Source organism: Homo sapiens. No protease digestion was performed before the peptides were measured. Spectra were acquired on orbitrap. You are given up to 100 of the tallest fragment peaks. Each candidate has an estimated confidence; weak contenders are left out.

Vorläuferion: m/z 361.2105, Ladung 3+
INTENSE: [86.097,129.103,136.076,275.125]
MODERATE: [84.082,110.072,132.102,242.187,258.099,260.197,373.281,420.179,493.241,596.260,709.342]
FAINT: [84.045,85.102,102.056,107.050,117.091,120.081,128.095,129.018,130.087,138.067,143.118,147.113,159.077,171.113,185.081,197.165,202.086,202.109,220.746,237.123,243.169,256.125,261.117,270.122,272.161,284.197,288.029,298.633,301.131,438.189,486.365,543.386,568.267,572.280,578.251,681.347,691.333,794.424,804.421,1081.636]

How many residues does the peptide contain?
Number of residues: 9.

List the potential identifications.
HHYTGLLKL
Confidence in the match: 0.99

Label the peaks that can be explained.
84.082 (imm(K-NH3)), 86.097 (imm(L/I)), 110.072 (imm(H)), 132.102 (y1), 136.076 (imm(Y)), 138.067 (b2²⁺), 143.118 (int GL-CO), 159.077 (int TG), 171.113 (int GL), 242.187 (y2-H2O), 243.169 (y2-NH3), 260.197 (y2), 261.117 (b4-H2O²⁺), 270.122 (b4²⁺), 272.161 (int TGL), 275.125 (b2), 284.197 (int GLL), 298.633 (b5²⁺), 301.131 (int HY), 373.281 (y3), 420.179 (b3-H2O), 438.189 (b3), 486.365 (y4), 543.386 (y5), 568.267 (a5), 578.251 (b5-H2O), 596.260 (b5), 681.347 (a6), 691.333 (b6-H2O), 709.342 (b6), 804.421 (b7-H2O)